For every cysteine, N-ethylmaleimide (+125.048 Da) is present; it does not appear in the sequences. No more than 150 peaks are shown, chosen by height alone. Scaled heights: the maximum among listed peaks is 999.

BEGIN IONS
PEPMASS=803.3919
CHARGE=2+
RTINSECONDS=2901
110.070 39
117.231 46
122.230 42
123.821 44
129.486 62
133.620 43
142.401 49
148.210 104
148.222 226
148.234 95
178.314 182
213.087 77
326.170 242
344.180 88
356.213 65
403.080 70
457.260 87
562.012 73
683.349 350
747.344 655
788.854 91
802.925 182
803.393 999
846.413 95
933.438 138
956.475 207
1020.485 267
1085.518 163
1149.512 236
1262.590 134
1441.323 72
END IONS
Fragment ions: 213.087 b2-H2O, 326.170 b3-H2O, 344.180 b3, 356.213 LLE internal, 457.260 b4, 747.344 y6, 846.413 y7, 933.438 y8, 956.475 b9, 1020.485 y9, 1085.518 b10, 1149.512 y10, 1262.590 y11
Best candidate: ETLLESSVPEQAM(+15.99)R, very high
Mods: oxidation on M13
Molecular formula: C66H112N18O26S
Bond coverage: 8 of 13
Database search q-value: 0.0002
Observed mass: 1604.769 Da

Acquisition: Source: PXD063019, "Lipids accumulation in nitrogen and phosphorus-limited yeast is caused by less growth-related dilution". Species in the dataset: Yarrowia lipolytica and Rhodotorula toruloides. Sample conditions: strain: IFO0880; material: cells; method: label-free data-dependent acquisition, Orbitrap Fusion Lumos. The protein sample was treated with trypsin for digestion. MS2 fragmentation method: HCD.